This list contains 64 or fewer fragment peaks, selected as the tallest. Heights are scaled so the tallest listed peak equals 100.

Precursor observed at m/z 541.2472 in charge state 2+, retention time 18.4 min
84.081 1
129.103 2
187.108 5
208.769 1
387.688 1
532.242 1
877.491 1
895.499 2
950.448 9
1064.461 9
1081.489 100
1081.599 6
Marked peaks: b6^2+ = 387.688, precursor-18^2+ = 532.242, precursor = 1081.489
Peptide matches:
* RNMSERSAM, 60%
* another sequence or form, 40%
Precursor neutral mass: 1080.480 Da

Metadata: Source species: Homo sapiens. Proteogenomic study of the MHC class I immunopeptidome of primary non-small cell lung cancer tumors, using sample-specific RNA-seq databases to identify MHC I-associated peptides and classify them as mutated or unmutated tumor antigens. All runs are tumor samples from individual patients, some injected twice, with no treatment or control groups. Recorded for this sample: material: lung tumor tissue; clinical group: non-small cell lung carcinoma; extract: MHC class I immunoprecipitation (W6/32), eluted peptides. There was no protease digestion in this experiment. Mass spectrometer used: orbitrap.